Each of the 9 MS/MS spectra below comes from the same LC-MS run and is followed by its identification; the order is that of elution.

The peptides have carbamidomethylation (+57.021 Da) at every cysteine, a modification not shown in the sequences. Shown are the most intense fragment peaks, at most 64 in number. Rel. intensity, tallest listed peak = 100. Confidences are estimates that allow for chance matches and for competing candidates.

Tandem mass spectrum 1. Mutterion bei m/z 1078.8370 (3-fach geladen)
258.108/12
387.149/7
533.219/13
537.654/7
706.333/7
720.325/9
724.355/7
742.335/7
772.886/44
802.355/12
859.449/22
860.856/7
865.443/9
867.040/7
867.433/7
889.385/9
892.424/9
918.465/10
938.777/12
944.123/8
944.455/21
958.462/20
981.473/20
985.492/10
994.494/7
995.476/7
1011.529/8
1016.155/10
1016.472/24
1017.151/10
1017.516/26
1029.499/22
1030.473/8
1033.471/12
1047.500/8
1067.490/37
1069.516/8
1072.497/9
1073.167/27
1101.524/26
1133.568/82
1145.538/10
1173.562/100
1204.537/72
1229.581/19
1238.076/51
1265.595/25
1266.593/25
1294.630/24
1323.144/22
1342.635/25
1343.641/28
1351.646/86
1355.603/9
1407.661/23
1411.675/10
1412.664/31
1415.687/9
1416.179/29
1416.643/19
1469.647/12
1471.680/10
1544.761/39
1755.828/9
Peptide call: TSSEQGGLEGSGSAAGEGKPALSEEERQEQTK
Reliability: 0.90
Monoisotopic mass: 3233.4920 Da; Share of listed intensity explained: 50%; Bond coverage: 14 of 31; Protein: UBX domain-containing protein 1 (UBXN1, Q04323)
Peak assignments:
258.108/12 [b3-H2O+]
387.149/7 [b4-H2O+]
533.219/13 [b5+]
537.654/7 [n/a]
706.333/7 [n/a]
720.325/9 [n/a]
724.355/7 [y12++]
742.335/7 [b8-H2O+]
772.886/44 [y13++]
802.355/12 [n/a]
859.449/22 [n/a]
860.856/7 [n/a]
865.443/9 [y15++]
867.040/7 [n/a]
867.433/7 [n/a]
889.385/9 [b9+]
892.424/9 [n/a]
918.465/10 [y7+]
938.777/12 [n/a]
944.123/8 [n/a]
944.455/21 [n/a]
958.462/20 [y17++]
981.473/20 [n/a]
985.492/10 [y18-NH3++]
994.494/7 [n/a]
995.476/7 [n/a]
1011.529/8 [n/a]
1016.155/10 [n/a]
1016.472/24 [n/a]
1017.151/10 [n/a]
1017.516/26 [n/a]
1029.499/22 [y19++]
1030.473/8 [y8-NH3+]
1033.471/12 [n/a]
1047.500/8 [y8+]
1067.490/37 [n/a]
1069.516/8 [n/a]
1072.497/9 [n/a]
1073.167/27 [p-NH3+++]
1101.524/26 [y21++]
1133.568/82 [n/a]
1145.538/10 [n/a]
1173.562/100 [y23++]
1204.537/72 [n/a]
1229.581/19 [y24-NH3++]
1238.076/51 [y24++]
1265.595/25 [n/a]
1266.593/25 [n/a]
1294.630/24 [y25++]
1323.144/22 [y26++]
1342.635/25 [y27-H2O++]
1343.641/28 [n/a]
1351.646/86 [y27++]
1355.603/9 [n/a]
1407.661/23 [n/a]
1411.675/10 [n/a]
1412.664/31 [n/a]
1415.687/9 [y28++]
1416.179/29 [y28++ iso1]
1416.643/19 [n/a]
1469.647/12 [n/a]
1471.680/10 [y29-NH3++]
1544.761/39 [y13+]
1755.828/9 [n/a]

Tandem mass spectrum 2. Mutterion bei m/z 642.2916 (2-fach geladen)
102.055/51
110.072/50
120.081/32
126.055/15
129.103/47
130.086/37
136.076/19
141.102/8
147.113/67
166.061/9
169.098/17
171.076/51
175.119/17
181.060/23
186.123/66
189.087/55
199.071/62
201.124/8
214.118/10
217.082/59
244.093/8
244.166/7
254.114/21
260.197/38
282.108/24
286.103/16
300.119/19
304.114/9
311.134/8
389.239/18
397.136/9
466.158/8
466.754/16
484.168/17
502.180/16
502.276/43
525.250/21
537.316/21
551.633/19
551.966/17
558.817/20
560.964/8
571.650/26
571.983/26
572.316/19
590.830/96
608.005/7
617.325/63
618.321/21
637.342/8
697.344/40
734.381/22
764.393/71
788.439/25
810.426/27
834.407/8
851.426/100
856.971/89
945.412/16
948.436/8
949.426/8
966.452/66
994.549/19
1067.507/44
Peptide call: ESTDSFNNELK
Reliability: 0.99
Monoisotopic mass: 1282.5677 Da; Share of listed intensity explained: 48%; Bond coverage: 8 of 10; Protein: SWI/SNF-related matrix-associated actin-dependent regulator of chromatin subfamily E member 1 (SMARCE1, Q969G3)
Peak assignments:
102.055/51 [a1+]
110.072/50 [n/a]
120.081/32 [Imm-F]
126.055/15 [n/a]
129.103/47 [y1-H2O+]
130.086/37 [y1-NH3+]
136.076/19 [n/a]
141.102/8 [n/a]
147.113/67 [y1+]
166.061/9 [n/a]
169.098/17 [n/a]
171.076/51 [n/a]
175.119/17 [n/a]
181.060/23 [n/a]
186.123/66 [n/a]
189.087/55 [a2+]
199.071/62 [b2-H2O+]
201.124/8 [n/a]
214.118/10 [n/a]
217.082/59 [b2+]
244.093/8 [NE internal]
244.166/7 [n/a]
254.114/21 [n/a]
260.197/38 [y2+]
282.108/24 [n/a]
286.103/16 [STD-H2O internal]
300.119/19 [b3-H2O+]
304.114/9 [STD internal]
311.134/8 [n/a]
389.239/18 [y3+]
397.136/9 [n/a]
466.158/8 [n/a]
466.754/16 [n/a]
484.168/17 [n/a]
502.180/16 [b5-H2O+]
502.276/43 [n/a]
525.250/21 [y9-H2O++]
537.316/21 [n/a]
551.633/19 [n/a]
551.966/17 [n/a]
558.817/20 [n/a]
560.964/8 [n/a]
571.650/26 [n/a]
571.983/26 [n/a]
572.316/19 [n/a]
590.830/96 [n/a]
608.005/7 [n/a]
617.325/63 [y5+]
618.321/21 [n/a]
637.342/8 [n/a]
697.344/40 [n/a]
734.381/22 [n/a]
764.393/71 [y6+]
788.439/25 [n/a]
810.426/27 [n/a]
834.407/8 [n/a]
851.426/100 [y7+]
856.971/89 [n/a]
945.412/16 [n/a]
948.436/8 [y8-H2O+]
949.426/8 [y8-NH3+]
966.452/66 [y8+]
994.549/19 [n/a]
1067.507/44 [y9+]

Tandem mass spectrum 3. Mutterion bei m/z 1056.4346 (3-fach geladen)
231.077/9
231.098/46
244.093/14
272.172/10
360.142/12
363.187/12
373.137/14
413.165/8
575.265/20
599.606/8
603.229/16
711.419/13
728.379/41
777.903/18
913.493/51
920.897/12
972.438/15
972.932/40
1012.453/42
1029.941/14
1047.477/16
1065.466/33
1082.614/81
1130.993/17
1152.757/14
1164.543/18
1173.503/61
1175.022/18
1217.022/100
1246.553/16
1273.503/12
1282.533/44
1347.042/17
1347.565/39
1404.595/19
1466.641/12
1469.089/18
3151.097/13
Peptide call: TEENEMSSEADMECLNQRPPENPDTDK with an M+1 precursor
Reliability: 0.90
Monoisotopic mass: 3165.2809 Da; Share of listed intensity explained: 52%; Bond coverage: 12 of 26; Protein: Heat shock protein 105 kDa (HSPH1, Q92598)
Peak assignments:
231.077/9 [n/a]
231.098/46 [b2+]
244.093/14 [EN internal]
272.172/10 [n/a]
360.142/12 [b3+]
363.187/12 [y3+]
373.137/14 [EEN internal]
413.165/8 [n/a]
575.265/20 [y5+]
599.606/8 [n/a]
603.229/16 [b5+]
711.419/13 [n/a]
728.379/41 [n/a]
777.903/18 [n/a]
913.493/51 [n/a]
920.897/12 [n/a]
972.438/15 [y16++]
972.932/40 [y16++ iso1]
1012.453/42 [y9+]
1029.941/14 [y17++]
1047.477/16 [n/a]
1065.466/33 [y18++]
1082.614/81 [n/a]
1130.993/17 [n/a]
1152.757/14 [n/a]
1164.543/18 [n/a]
1173.503/61 [y20++]
1175.022/18 [n/a]
1217.022/100 [y21++]
1246.553/16 [n/a]
1273.503/12 [n/a]
1282.533/44 [y22++]
1347.042/17 [y23++]
1347.565/39 [n/a]
1404.595/19 [n/a]
1466.641/12 [n/a]
1469.089/18 [n/a]
3151.097/13 [n/a]

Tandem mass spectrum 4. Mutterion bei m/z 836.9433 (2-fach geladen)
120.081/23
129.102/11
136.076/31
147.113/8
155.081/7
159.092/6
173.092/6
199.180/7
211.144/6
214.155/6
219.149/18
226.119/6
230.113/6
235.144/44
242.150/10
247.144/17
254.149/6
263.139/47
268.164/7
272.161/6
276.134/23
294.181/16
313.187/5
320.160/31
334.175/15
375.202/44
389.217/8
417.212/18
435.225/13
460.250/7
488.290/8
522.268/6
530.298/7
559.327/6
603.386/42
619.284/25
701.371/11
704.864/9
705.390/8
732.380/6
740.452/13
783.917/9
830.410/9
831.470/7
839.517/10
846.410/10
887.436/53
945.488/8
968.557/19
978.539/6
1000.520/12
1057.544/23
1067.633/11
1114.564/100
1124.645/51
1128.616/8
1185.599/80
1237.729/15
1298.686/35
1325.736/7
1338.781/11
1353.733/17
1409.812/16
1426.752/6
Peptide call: VFQLAGGIGERPQPGF
Reliability: 0.98
Monoisotopic mass: 1671.8733 Da; Share of listed intensity explained: 52%; Bond coverage: 11 of 15; Protein: Phosphoacetylglucosamine mutase (PGM3, O95394)
Peak assignments:
120.081/23 [Imm-F]
129.102/11 [n/a]
136.076/31 [n/a]
147.113/8 [n/a]
155.081/7 [PG internal]
159.092/6 [n/a]
173.092/6 [n/a]
199.180/7 [n/a]
211.144/6 [n/a]
214.155/6 [QL-CO internal]
219.149/18 [a2+]
226.119/6 [PQ internal]
230.113/6 [n/a]
235.144/44 [n/a]
242.150/10 [QL internal]
247.144/17 [b2+]
254.149/6 [n/a]
263.139/47 [n/a]
268.164/7 [n/a]
272.161/6 [n/a]
276.134/23 [FQ internal]
294.181/16 [n/a]
313.187/5 [QLA internal]
320.160/31 [y3+]
334.175/15 [n/a]
375.202/44 [b3+]
389.217/8 [FQL internal]
417.212/18 [n/a]
435.225/13 [n/a]
460.250/7 [n/a]
488.290/8 [b4+]
522.268/6 [n/a]
530.298/7 [n/a]
559.327/6 [b5+]
603.386/42 [n/a]
619.284/25 [n/a]
701.371/11 [y6+]
704.864/9 [y14-H2O++]
705.390/8 [n/a]
732.380/6 [n/a]
740.452/13 [n/a]
783.917/9 [n/a]
830.410/9 [y7+]
831.470/7 [n/a]
839.517/10 [n/a]
846.410/10 [n/a]
887.436/53 [y8+]
945.488/8 [n/a]
968.557/19 [n/a]
978.539/6 [n/a]
1000.520/12 [y9+]
1057.544/23 [y10+]
1067.633/11 [n/a]
1114.564/100 [y11+]
1124.645/51 [n/a]
1128.616/8 [b11+]
1185.599/80 [y12+]
1237.729/15 [n/a]
1298.686/35 [y13+]
1325.736/7 [a13+]
1338.781/11 [n/a]
1353.733/17 [b13+]
1409.812/16 [n/a]
1426.752/6 [y14+]

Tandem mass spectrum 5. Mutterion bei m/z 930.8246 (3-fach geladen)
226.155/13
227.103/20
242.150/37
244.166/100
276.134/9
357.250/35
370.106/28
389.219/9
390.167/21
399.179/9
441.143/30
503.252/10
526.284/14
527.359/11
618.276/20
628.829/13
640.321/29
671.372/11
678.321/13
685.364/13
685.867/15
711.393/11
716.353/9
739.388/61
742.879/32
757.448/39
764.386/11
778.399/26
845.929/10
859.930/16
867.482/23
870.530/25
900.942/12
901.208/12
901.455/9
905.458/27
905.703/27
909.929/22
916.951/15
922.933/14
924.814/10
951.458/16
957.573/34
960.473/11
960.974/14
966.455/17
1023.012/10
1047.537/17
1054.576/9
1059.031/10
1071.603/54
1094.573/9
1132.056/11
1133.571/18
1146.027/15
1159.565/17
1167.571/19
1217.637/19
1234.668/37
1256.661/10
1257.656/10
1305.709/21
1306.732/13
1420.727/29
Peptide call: IQFHNVKPEYLDAYNSLTEAVLPK with an M+1 precursor
Reliability: 0.90
Monoisotopic mass: 2788.4436 Da; Share of listed intensity explained: 71%; Bond coverage: 18 of 23; Protein: Protein NipSnap homolog 1 (NIPSNAP1, Q9BPW8)
Peak assignments:
226.155/13 [y2-H2O+]
227.103/20 [PE internal]
242.150/37 [b2+]
244.166/100 [y2+]
276.134/9 [QF internal]
357.250/35 [y3+]
370.106/28 [n/a]
389.219/9 [b3+]
390.167/21 [PEY internal]
399.179/9 [FHN internal]
441.143/30 [n/a]
503.252/10 [PEYL internal]
526.284/14 [b4+]
527.359/11 [y5+]
618.276/20 [PEYLD internal]
628.829/13 [b10++]
640.321/29 [b5+]
671.372/11 [n/a]
678.321/13 [n/a]
685.364/13 [b11++]
685.867/15 [b11++ iso1]
711.393/11 [a6+]
716.353/9 [n/a]
739.388/61 [b6+]
742.879/32 [b12++]
757.448/39 [y7+]
764.386/11 [n/a]
778.399/26 [b13++]
845.929/10 [n/a]
859.930/16 [b14++]
867.482/23 [b7+]
870.530/25 [y8+]
900.942/12 [n/a]
901.208/12 [n/a]
901.455/9 [n/a]
905.458/27 [n/a]
905.703/27 [n/a]
909.929/22 [n/a]
916.951/15 [b15++]
922.933/14 [n/a]
924.814/10 [p-NH3+++]
951.458/16 [b16-H2O++]
957.573/34 [y9+]
960.473/11 [b16++]
960.974/14 [b16++ iso1]
966.455/17 [n/a]
1023.012/10 [n/a]
1047.537/17 [n/a]
1054.576/9 [y10-NH3+]
1059.031/10 [b18-NH3++]
1071.603/54 [y10+]
1094.573/9 [n/a]
1132.056/11 [b19++]
1133.571/18 [n/a]
1146.027/15 [n/a]
1159.565/17 [n/a]
1167.571/19 [b20++]
1217.637/19 [y11-NH3+]
1234.668/37 [y11+]
1256.661/10 [n/a]
1257.656/10 [n/a]
1305.709/21 [y12+]
1306.732/13 [n/a]
1420.727/29 [y13+]

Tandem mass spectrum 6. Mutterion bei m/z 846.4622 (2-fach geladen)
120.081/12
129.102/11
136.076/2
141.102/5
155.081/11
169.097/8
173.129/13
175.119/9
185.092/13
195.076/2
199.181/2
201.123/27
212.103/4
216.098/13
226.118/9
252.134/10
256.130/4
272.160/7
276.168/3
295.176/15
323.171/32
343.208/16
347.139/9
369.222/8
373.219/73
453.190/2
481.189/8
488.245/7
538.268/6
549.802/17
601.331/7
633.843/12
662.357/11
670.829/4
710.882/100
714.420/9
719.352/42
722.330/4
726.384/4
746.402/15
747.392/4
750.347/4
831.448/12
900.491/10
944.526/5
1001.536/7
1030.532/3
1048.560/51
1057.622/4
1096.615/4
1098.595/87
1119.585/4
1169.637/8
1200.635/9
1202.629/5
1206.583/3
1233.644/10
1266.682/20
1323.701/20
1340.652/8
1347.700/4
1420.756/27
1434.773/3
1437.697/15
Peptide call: SLAPGPAPTWLLDPTR
Reliability: 0.99
Monoisotopic mass: 1690.9043 Da; Share of listed intensity explained: 63%; Bond coverage: 14 of 15; Protein: Exosome complex component MTR3 (EXOSC6, Q5RKV6)
Peak assignments:
120.081/12 [n/a]
129.102/11 [n/a]
136.076/2 [n/a]
141.102/5 [AP-CO internal]
155.081/11 [PG internal]
169.097/8 [AP internal]
173.129/13 [a2+]
175.119/9 [y1+]
185.092/13 [n/a]
195.076/2 [n/a]
199.181/2 [n/a]
201.123/27 [b2+]
212.103/4 [n/a]
216.098/13 [n/a]
226.118/9 [APG internal]
252.134/10 [PGP internal]
256.130/4 [n/a]
272.160/7 [b3+]
276.168/3 [y2+]
295.176/15 [n/a]
323.171/32 [APGP internal]
343.208/16 [n/a]
347.139/9 [n/a]
369.222/8 [n/a]
373.219/73 [y3+]
453.190/2 [n/a]
481.189/8 [n/a]
488.245/7 [y4+]
538.268/6 [n/a]
549.802/17 [y9++]
601.331/7 [y5+]
633.843/12 [y11++]
662.357/11 [y12++]
670.829/4 [n/a]
710.882/100 [y13++]
714.420/9 [y6+]
719.352/42 [n/a]
722.330/4 [n/a]
726.384/4 [PTWLLD internal]
746.402/15 [y14++]
747.392/4 [n/a]
750.347/4 [n/a]
831.448/12 [n/a]
900.491/10 [y7+]
944.526/5 [n/a]
1001.536/7 [y8+]
1030.532/3 [n/a]
1048.560/51 [n/a]
1057.622/4 [n/a]
1096.615/4 [n/a]
1098.595/87 [y9+]
1119.585/4 [n/a]
1169.637/8 [y10+]
1200.635/9 [n/a]
1202.629/5 [n/a]
1206.583/3 [n/a]
1233.644/10 [n/a]
1266.682/20 [y11+]
1323.701/20 [y12+]
1340.652/8 [n/a]
1347.700/4 [n/a]
1420.756/27 [y13+]
1434.773/3 [n/a]
1437.697/15 [n/a]

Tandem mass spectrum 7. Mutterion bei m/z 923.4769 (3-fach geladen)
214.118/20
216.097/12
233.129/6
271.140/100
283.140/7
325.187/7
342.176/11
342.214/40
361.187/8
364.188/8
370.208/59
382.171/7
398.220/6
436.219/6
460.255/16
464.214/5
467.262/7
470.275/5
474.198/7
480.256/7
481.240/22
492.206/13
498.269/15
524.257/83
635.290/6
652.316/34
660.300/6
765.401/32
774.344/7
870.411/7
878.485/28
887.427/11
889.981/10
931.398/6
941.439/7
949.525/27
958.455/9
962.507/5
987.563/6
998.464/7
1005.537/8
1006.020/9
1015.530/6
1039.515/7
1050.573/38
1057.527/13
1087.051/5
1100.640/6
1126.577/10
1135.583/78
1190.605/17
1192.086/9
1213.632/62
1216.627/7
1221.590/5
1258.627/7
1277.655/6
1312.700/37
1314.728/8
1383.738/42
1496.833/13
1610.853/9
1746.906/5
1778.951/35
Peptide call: GVNVQPYSGSPANLAVYTALLQPHDR with an M+1 precursor
Reliability: 0.90
Monoisotopic mass: 2766.4089 Da; Share of listed intensity explained: 79%; Bond coverage: 16 of 25; Protein: Serine hydroxymethyltransferase, mitochondrial (SHMT2, P34897)
Peak assignments:
214.118/20 [VN internal]
216.097/12 [n/a]
233.129/6 [n/a]
271.140/100 [b3+]
283.140/7 [PAN internal]
325.187/7 [VQP internal]
342.176/11 [NVQ internal]
342.214/40 [a4+]
361.187/8 [n/a]
364.188/8 [VYT internal]
370.208/59 [b4+]
382.171/7 [n/a]
398.220/6 [n/a]
436.219/6 [n/a]
460.255/16 [n/a]
464.214/5 [n/a]
467.262/7 [PANLA internal]
470.275/5 [a5+]
474.198/7 [n/a]
480.256/7 [b5-H2O+]
481.240/22 [b5-NH3+]
492.206/13 [PYSGS internal]
498.269/15 [b5+]
524.257/83 [y4+]
635.290/6 [y5-NH3+]
652.316/34 [y5+]
660.300/6 [n/a]
765.401/32 [y6+]
774.344/7 [n/a]
870.411/7 [n/a]
878.485/28 [y7+]
887.427/11 [n/a]
889.981/10 [y16++]
931.398/6 [n/a]
941.439/7 [n/a]
949.525/27 [y8+]
958.455/9 [n/a]
962.507/5 [n/a]
987.563/6 [n/a]
998.464/7 [n/a]
1005.537/8 [n/a]
1006.020/9 [n/a]
1015.530/6 [n/a]
1039.515/7 [n/a]
1050.573/38 [y9+]
1057.527/13 [n/a]
1087.051/5 [y20++]
1100.640/6 [n/a]
1126.577/10 [y21-H2O++]
1135.583/78 [y21++]
1190.605/17 [y22-H2O++]
1192.086/9 [n/a]
1213.632/62 [y10+]
1216.627/7 [n/a]
1221.590/5 [n/a]
1258.627/7 [n/a]
1277.655/6 [n/a]
1312.700/37 [y11+]
1314.728/8 [n/a]
1383.738/42 [y12+]
1496.833/13 [y13+]
1610.853/9 [y14+]
1746.906/5 [n/a]
1778.951/35 [y16+]

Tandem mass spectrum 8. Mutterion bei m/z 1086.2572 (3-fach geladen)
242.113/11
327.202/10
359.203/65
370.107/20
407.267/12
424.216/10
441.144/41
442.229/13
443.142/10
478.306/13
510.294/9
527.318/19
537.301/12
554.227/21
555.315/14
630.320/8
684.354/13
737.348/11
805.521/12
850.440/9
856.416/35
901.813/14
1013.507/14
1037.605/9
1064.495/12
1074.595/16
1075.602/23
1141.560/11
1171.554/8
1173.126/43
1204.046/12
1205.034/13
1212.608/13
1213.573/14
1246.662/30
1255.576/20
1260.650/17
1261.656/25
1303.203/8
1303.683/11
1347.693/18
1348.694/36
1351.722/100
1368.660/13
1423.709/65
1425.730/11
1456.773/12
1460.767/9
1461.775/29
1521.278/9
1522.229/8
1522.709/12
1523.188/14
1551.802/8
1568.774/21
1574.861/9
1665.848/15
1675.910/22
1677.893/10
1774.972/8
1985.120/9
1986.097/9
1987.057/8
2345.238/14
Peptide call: LSSGPLPIFPLEQLVNKPVEELPEGVDPSR
Reliability: 0.90
Monoisotopic mass: 3255.7391 Da; Share of listed intensity explained: 42%; Bond coverage: 11 of 29; Protein: Villin-1 (VIL1, P09327)
Peak assignments:
242.113/11 [SGP internal]
327.202/10 [LVN internal]
359.203/65 [y3+]
370.107/20 [n/a]
407.267/12 [n/a]
424.216/10 [b5-H2O+]
441.144/41 [n/a]
442.229/13 [b5+]
443.142/10 [n/a]
478.306/13 [n/a]
510.294/9 [n/a]
527.318/19 [a6+]
537.301/12 [b6-H2O+]
554.227/21 [n/a]
555.315/14 [b6+]
630.320/8 [y6+]
684.354/13 [n/a]
737.348/11 [n/a]
805.521/12 [n/a]
850.440/9 [n/a]
856.416/35 [y8+]
901.813/14 [n/a]
1013.507/14 [n/a]
1037.605/9 [n/a]
1064.495/12 [n/a]
1074.595/16 [n/a]
1075.602/23 [n/a]
1141.560/11 [n/a]
1171.554/8 [n/a]
1173.126/43 [y21++]
1204.046/12 [n/a]
1205.034/13 [n/a]
1212.608/13 [n/a]
1213.573/14 [n/a]
1246.662/30 [y22++]
1255.576/20 [n/a]
1260.650/17 [n/a]
1261.656/25 [n/a]
1303.203/8 [y23++]
1303.683/11 [n/a]
1347.693/18 [n/a]
1348.694/36 [n/a]
1351.722/100 [y24++]
1368.660/13 [n/a]
1423.709/65 [y13+]
1425.730/11 [n/a]
1456.773/12 [n/a]
1460.767/9 [n/a]
1461.775/29 [n/a]
1521.278/9 [n/a]
1522.229/8 [n/a]
1522.709/12 [n/a]
1523.188/14 [n/a]
1551.802/8 [y14+]
1568.774/21 [n/a]
1574.861/9 [n/a]
1665.848/15 [y15+]
1675.910/22 [n/a]
1677.893/10 [n/a]
1774.972/8 [n/a]
1985.120/9 [n/a]
1986.097/9 [n/a]
1987.057/8 [n/a]
2345.238/14 [y21+]

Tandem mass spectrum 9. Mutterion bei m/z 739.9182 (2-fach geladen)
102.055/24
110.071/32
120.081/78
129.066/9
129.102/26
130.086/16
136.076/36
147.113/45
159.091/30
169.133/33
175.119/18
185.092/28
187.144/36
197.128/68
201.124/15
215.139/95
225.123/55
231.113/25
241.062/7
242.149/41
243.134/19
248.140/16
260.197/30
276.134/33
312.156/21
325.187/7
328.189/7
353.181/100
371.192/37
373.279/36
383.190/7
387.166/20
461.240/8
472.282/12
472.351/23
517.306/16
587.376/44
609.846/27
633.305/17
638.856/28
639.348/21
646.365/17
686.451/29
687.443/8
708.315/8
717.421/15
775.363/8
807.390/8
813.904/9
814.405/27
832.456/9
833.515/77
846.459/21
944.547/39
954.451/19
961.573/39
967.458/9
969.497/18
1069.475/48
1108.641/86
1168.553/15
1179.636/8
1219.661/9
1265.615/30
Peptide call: ELQFQFVDVLLK
Reliability: 0.99
Monoisotopic mass: 1477.8181 Da; Share of listed intensity explained: 58%; Bond coverage: 10 of 11; Protein: Pericentrin (PCNT, O95613)
Peak assignments:
102.055/24 [a1+]
110.071/32 [n/a]
120.081/78 [Imm-F]
129.066/9 [n/a]
129.102/26 [y1-H2O+]
130.086/16 [y1-NH3+]
136.076/36 [n/a]
147.113/45 [y1+]
159.091/30 [n/a]
169.133/33 [n/a]
175.119/18 [n/a]
185.092/28 [n/a]
187.144/36 [n/a]
197.128/68 [n/a]
201.124/15 [n/a]
215.139/95 [a2+]
225.123/55 [b2-H2O+]
231.113/25 [n/a]
241.062/7 [n/a]
242.149/41 [LQ internal]
243.134/19 [b2+]
248.140/16 [QF-CO internal]
260.197/30 [y2+]
276.134/33 [QF internal]
312.156/21 [n/a]
325.187/7 [n/a]
328.189/7 [DVL internal]
353.181/100 [b3-H2O+]
371.192/37 [b3+]
373.279/36 [y3+]
383.190/7 [n/a]
387.166/20 [n/a]
461.240/8 [FVDV internal]
472.282/12 [y8-H2O++]
472.351/23 [y4+]
517.306/16 [n/a]
587.376/44 [y5+]
609.846/27 [y10-H2O++]
633.305/17 [n/a]
638.856/28 [n/a]
639.348/21 [n/a]
646.365/17 [n/a]
686.451/29 [y6+]
687.443/8 [n/a]
708.315/8 [n/a]
717.421/15 [n/a]
775.363/8 [n/a]
807.390/8 [n/a]
813.904/9 [n/a]
814.405/27 [n/a]
832.456/9 [n/a]
833.515/77 [y7+]
846.459/21 [n/a]
944.547/39 [y8-NH3+]
954.451/19 [n/a]
961.573/39 [y8+]
967.458/9 [n/a]
969.497/18 [n/a]
1069.475/48 [n/a]
1108.641/86 [y9+]
1168.553/15 [n/a]
1179.636/8 [n/a]
1219.661/9 [n/a]
1265.615/30 [n/a]
Apparently also in the isolation window: TLPVDFVECLMR [z=2] - y1+ 175.12, y5+ 708.32, y6+ 807.39, y7+ 954.45, y8+ 1069.48, y9+ 1168.55

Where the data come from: Sample: Homo sapiens. Conditions of this sample: run type: fraction series; strain: Hep3B; material: cells; health: hepatocellular carcinoma; method: Q Exactive, data-dependent LC-MS/MS; fraction: fraction 15. Acquired with HCD fragmentation.